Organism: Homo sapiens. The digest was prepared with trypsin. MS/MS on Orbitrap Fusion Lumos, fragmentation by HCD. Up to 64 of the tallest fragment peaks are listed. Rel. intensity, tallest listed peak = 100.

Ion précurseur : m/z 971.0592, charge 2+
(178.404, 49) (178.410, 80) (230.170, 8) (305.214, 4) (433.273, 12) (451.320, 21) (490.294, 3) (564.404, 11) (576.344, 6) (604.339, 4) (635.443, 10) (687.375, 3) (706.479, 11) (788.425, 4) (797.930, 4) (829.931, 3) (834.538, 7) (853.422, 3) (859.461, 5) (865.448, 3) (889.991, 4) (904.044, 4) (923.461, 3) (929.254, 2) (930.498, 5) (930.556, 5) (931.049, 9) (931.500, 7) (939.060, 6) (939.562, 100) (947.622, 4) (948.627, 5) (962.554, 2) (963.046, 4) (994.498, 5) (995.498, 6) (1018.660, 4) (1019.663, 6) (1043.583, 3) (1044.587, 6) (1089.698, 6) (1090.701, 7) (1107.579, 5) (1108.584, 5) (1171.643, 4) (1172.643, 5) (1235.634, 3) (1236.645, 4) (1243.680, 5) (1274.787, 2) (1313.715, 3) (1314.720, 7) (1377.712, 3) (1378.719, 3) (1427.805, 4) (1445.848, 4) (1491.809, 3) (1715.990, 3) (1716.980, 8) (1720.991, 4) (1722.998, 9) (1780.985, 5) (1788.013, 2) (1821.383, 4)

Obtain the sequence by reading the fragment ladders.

Precursor at m/z 971.0592 and 2+, hence neutral mass 1940.104 Da.

y series, reading in from the C-terminus, initial value water plus a proton (19.018):
y1 451.320: +432.302 = K(+304.21)
y2 564.404: +113.084 = L/I
y3 635.443: +71.039 = A
y4 706.479: +71.036 = A
y5 834.538: +128.059 = Q
y6 947.622: +113.084 = L/I
y7 1018.660: +71.038 = A
y8 1089.698: +71.038 = A
Last y -> MH+ (whole peptide): 851.41 = an unassigned stretch

b fragments, read from the N-terminus, starting with one proton (1.007):
b1 433.273: +432.266 = Q with the terminal +304.21
b2 490.294: +57.021 = G
b3 604.339: +114.045 = N
b 923.461: +319.122 = an unassigned stretch
b 994.498: +71.037 = A
b 1107.579: +113.081 = L/I
b 1235.634: +128.055 = Q
b 1377.712: +142.078 = tentatively A + A
Spacing between the final b ion and MH+ minus water: 545.39 = a gap that could be K(+304.21) + L/I

Given the precursor mass, the b ion at 604.339 and the y ion at 1089.698 break bonds that are 248.08 apart: a gap that could be M(+15.99) + T

That gives (+304.21)-QGN<248.08>AALQAALK(+304.21); these steps do not settle the rest. Leu and Ile weigh the same, so both are written L.

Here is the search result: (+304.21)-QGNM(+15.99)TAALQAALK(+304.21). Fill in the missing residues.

248.08: M(+15.99)T, 248.083 by calculation
The peptide's calculated mass is 1940.101 Da.

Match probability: 0.99
Interpreted peaks: y(1) 451.320 | y(2) 564.404 | y(3) 635.443 | y(4) 706.479 | y(5) 834.538 | y(6) 947.622 | y(7) 1018.660 | y(8) 1089.698 | b(1) 433.273 | b(2) 490.294 | b(3) 604.339 | b(6) 923.461 | b(7) 994.498 | b(8) 1107.579 | b(9) 1235.634 | b(11) 1377.712 | y(12)-NH3 1491.809 | b(4)-CH4SO 687.375 | b(5)-CH4SO 788.425 | b(6)-CH4SO 859.461 | b(7)-CH4SO 930.498 | b(8)-CH4SO 1043.583 | b(9)-CH4SO 1171.643 | b(11)-CH4SO 1313.715 | a(3) 576.344 | parent-CH4SO++ 939.060 | parent-NH3++ 962.554 | cleaved tag 305.214 | y(6) iso1 948.627 | b(7) iso1 995.498 | y(7) iso1 1019.663 | y(8) iso1 1090.701 | b(8) iso1 1108.584 | b(9)-CH4SO iso1 1172.643 | b(9) iso1 1236.645 | b(11) iso1 1378.719